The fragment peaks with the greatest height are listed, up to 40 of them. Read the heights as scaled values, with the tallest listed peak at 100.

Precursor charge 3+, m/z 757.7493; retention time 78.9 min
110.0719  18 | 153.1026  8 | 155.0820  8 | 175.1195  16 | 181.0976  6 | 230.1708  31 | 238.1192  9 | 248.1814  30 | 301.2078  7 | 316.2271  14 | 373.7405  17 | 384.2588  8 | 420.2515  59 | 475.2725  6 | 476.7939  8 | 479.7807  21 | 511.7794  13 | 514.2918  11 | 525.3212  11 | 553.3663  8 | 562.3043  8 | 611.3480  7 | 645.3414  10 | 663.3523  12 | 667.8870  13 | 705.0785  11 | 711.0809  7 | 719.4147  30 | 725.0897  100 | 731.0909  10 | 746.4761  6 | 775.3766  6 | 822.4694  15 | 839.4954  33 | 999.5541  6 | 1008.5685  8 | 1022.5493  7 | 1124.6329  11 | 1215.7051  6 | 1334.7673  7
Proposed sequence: [TMT6plex]-ALRPGDLPPS[Phospho]PDDVK[TMT6plex]R
How sure: 99%
Mods: a TMT 6/10/11-plex tag on the N-terminus, phosphorylation on S10 and a TMT 6/10/11-plex tag on K15; Theoretical neutral mass: 2270.2190 Da; Explained intensity: 66%; Bond coverage: 8 of 15; Protein match: Tripartite motif-containing protein 3 (Trim3, Q9R1R2); Residues: 418-433; Order not fixed by the main ion series: L2-D6, P9-S10, P11-D12, V14-K15
Fragment matches: 155.08 [PG internal], 175.12 [y1], 230.17 [cleaved tag], 301.21 [b1], 316.23 [y3^2], 373.74 [y4^2], 420.25 [b6^2], 476.79 [b7^2], 479.78 [y6^2], 514.29 [y7-98^2], 525.32 [b8^2], 553.37 [b3-17], 611.35 [y9-98^2], 667.89 [y10-98^2], 725.09 [p-98^3], 746.48 [y4], 822.47 [b6-17], 839.50 [b6], 1124.63 [y8-98], 1215.71 [b10-98], 1334.77 [y10-98]

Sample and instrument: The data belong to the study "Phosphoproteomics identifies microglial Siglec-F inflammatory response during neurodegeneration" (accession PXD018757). Species: Mus musculus. Conditions of this sample: method: TMT labelled, phosphopeptide enrichment, LC-MS/MS. The proteins were cleaved with trypsin. Fragmentation: HCD.